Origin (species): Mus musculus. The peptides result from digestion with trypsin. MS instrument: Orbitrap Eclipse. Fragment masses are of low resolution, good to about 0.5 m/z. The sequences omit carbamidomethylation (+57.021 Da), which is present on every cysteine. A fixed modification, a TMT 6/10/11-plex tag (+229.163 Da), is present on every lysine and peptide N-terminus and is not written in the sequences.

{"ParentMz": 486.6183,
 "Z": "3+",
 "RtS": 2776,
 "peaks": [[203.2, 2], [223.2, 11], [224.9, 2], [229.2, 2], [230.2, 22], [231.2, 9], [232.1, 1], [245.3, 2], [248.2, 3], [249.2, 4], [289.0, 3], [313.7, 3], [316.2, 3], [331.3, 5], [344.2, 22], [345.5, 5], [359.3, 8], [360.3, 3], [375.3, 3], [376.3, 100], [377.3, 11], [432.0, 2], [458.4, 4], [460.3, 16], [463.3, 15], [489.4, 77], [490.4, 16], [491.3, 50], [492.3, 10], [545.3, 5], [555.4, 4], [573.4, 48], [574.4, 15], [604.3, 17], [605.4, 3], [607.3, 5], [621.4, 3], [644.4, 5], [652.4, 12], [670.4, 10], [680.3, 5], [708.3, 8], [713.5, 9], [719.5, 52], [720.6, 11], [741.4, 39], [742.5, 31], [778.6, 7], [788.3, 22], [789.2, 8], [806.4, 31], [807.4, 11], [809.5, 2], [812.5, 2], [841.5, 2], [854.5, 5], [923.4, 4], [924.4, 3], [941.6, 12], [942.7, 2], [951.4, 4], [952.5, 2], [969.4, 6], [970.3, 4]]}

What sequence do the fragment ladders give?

With a charge of 3+, the precursor at m/z 486.6183 amounts to 1456.833 Da as a neutral molecule.

The y series goes from the C-terminus, and its starting value is water plus a proton (19.018):
y1 376.3: +357.3 = K(+229.16)
y2 489.4: +113.1 = L/I
y3 652.4: +163.0 = Y
y5 854.5: +202.1 = a gap (could be A + M, or D + S, or T + T, in either order)
Spacing between the final y ion and MH+: 603.3 = an open gap

Here is the b series, read from the N-terminus and starting from a proton (1.007):
b1 344.2: +343.2 = N with the terminal +229.16
b2 491.3: +147.1 = F
b3 604.3: +113.0 = L/I
b4 719.5: +115.2 = D
b5 806.4: +86.9 = S
b6 969.4: +163.0 = Y
MH+ - H2O - last b ion: 470.4 = a gap (could be K(+229.16) + L/I, in either order)

The match is NFLDSYIK (calculated mass 1456.833 Da). Telling L from I takes more than these masses.

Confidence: 99%
Peak identities: 376.3 y1, 489.4 y2, 245.3 y2 2+, 652.4 y3, 854.5 y5, 344.2 b1, 491.3 b2, 604.3 b3, 719.5 b4, 806.4 b5, 969.4 b6, 359.3 y1-NH3, 788.3 b5-H2O, 316.2 a1, 463.3 a2, 377.3 y1 iso1, 490.4 y2 iso1, 492.3 b2 iso1, 605.4 b3 iso1, 720.6 b4 iso1, 789.2 b5-H2O iso1, 807.4 b5 iso1, 970.3 b6 iso1